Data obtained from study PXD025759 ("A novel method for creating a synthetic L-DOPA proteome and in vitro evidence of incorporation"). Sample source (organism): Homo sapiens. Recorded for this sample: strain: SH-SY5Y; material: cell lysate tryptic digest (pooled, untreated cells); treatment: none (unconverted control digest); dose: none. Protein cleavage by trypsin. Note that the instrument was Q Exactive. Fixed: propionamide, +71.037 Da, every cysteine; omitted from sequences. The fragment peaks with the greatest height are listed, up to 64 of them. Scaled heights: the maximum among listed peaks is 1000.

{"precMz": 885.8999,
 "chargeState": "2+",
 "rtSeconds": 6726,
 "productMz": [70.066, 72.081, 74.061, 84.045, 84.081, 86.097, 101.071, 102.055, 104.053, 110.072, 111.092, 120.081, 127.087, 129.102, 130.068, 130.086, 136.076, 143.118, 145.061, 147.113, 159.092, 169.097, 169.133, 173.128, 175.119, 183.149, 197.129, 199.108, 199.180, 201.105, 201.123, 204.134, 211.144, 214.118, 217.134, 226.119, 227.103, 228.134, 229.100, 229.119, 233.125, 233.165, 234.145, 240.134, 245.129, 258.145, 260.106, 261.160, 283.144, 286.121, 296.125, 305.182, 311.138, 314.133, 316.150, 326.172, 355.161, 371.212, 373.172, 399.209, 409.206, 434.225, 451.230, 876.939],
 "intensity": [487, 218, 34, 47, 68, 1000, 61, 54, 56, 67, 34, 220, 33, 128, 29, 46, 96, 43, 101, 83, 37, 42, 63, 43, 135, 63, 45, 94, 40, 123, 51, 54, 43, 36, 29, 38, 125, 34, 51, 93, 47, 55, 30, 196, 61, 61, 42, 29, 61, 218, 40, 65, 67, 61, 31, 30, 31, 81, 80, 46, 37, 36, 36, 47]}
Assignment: GSLDPESIFEMMETGK
Confidence: very likely
Mods: none; Chemical formula: C75H119N17O28S2; Error: +0.0 ppm; Bonds covered: 7 of 15; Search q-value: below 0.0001; Species: Homo sapiens; Precursor neutral mass: 1769.785 Da; Residues the ladder does not order: G1-S2, P5-M12
Labelled peaks: y1 = 147.113 | y2 = 204.134 | y3 = 305.182 | y4 = 434.225 | b2 = 145.061 | b3 = 258.145 | b4 = 373.172 | y1-H2O = 129.102 | y1-NH3 = 130.086 | b3-H2O = 240.134 | b4-H2O = 355.161 | internal-SL-CO = 173.128 | internal-PE-CO = 199.108 | internal-SL = 201.123 | internal-PE = 227.103 | internal-LD = 229.119 | internal-IF-CO = 233.165 | internal-IF = 261.160 | internal-PES-H2O = 296.125 | internal-PES = 314.133 | internal-SLD = 316.150 | internal-LDP = 326.172 | immonium P = 70.066 | immonium T = 74.061 | immonium E-H2O = 84.045 | immonium K-NH3 = 84.081 | immonium L/I = 86.097 | immonium E = 102.055 | immonium M = 104.053 | immonium F = 120.081